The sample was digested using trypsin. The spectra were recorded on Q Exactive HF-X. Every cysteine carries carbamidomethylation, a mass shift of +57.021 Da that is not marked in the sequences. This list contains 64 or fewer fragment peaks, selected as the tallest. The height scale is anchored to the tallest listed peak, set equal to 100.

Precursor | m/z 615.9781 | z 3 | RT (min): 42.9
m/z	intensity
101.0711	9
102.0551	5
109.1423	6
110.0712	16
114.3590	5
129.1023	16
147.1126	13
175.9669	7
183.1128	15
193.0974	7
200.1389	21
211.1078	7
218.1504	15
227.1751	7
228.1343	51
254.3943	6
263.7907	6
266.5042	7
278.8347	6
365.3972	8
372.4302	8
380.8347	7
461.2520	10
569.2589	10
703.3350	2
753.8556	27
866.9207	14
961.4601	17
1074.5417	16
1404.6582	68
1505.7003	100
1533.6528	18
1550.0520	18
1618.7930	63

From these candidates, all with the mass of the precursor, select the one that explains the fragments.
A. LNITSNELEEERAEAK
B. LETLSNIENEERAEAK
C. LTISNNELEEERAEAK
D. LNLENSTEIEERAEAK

Result: A, LNITSNELEEERAEAK.

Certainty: 99%
Labelled peaks:
1505.7003 → y13
1404.6582 → y12
1618.7930 → y14
228.1343 → b2
200.1389 → a2
961.4601 → y8
1074.5417 → y9
129.1023 → y1-18
218.1504 → y2
866.9207 → y15(2+)
147.1126 → y1
211.1078 → b2-17
102.0551 → immonium E